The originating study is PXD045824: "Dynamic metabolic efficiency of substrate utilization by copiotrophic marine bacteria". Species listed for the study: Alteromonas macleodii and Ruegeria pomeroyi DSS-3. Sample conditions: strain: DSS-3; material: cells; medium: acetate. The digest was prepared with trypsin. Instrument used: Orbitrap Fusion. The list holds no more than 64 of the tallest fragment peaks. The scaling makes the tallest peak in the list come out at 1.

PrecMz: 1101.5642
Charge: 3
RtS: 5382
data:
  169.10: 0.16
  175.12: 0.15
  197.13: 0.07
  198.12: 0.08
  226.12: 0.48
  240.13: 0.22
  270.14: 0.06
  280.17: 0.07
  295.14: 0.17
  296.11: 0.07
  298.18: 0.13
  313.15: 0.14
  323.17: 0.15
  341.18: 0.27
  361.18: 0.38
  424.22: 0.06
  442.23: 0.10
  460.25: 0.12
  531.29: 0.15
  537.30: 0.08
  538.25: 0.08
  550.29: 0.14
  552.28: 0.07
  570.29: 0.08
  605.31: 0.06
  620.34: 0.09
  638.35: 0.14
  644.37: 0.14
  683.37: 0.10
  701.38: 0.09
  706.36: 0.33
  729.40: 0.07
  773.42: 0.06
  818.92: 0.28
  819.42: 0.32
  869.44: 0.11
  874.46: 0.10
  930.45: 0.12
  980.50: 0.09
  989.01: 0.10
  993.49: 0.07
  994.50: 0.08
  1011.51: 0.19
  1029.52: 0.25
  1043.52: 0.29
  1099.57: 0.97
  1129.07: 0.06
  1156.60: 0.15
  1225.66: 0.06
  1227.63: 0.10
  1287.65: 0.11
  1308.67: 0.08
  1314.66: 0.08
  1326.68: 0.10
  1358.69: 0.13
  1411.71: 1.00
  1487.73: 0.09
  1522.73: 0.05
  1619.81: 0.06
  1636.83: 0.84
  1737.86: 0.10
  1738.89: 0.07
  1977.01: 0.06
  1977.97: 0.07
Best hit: LSQGTTLGGDVPVTPAATPQPSQPQTELAVGER 0.99
Modified residues: none
Intensity explained: 83%
From protein: Cell division coordinator CpoB (cpoB, Q5LNU6)
Location: 117-149
Protein's organism: Ruegeria pomeroyi
Neutral mass: 3301.671 Da
Order not fixed by the main ion series: L1-L7, G8-D10, P12-T14, P15-A17, P19-Q20, P24-Q25, G31-E32
Annotation:
- y1 +R, 175.12
- y3 +GE, 361.18
- y4 +V, 460.25
- y5 +A, 531.29
- y6 +L, 644.37
- y7 +E, 773.42
- y8 +T, 874.46
- y10 +PQ, 1099.57
- y10^2+, 550.29
- y11 +Q, 1227.63
- y12 +S, 1314.66
- y13 +P, 1411.71
- y13^2+, 706.36
- y15 +PQ, 1636.83
- y15^2+, 818.92
- y16 +T, 1737.86
- y16^2+, 869.44
- y19 +PAA, 1977.01
- y19^2+, 989.01
- b7, 701.38
- b10 +GGD, 930.45
- b11 +V, 1029.52
- b14 +PVT, 1326.68
- y11-18^2+, 605.31
- y15-17, 1619.81
- y22-17^2+, 1129.07
- b6-18, 570.29
- b7-18, 683.37
- b11-18, 1011.51
- b14-18, 1308.67
- PA internal, 169.10
- VP internal, 197.13
- PQ-28 internal, 198.12
- PQ internal, 226.12
- PAA internal, 240.13
- TPA internal, 270.14
- PVT-18 internal, 280.17
- QPS-18 internal, 295.14
- PVT internal, 298.18
- QPS internal, 313.15
- PQP internal, 323.17
- TPAA internal, 341.18
- TPQP internal, 424.22
- PVTPAA internal, 537.30
- y15^2+ iso1, 819.42
Likely interfering peptide: C[Carbamidomethyl]YDNYEAMIGQEGQQGLAR/2 at m/z 1101.98, with y7 729.40, y10 1043.52, y11 1156.60, y12 1287.65, y13 1358.69, y14 1487.73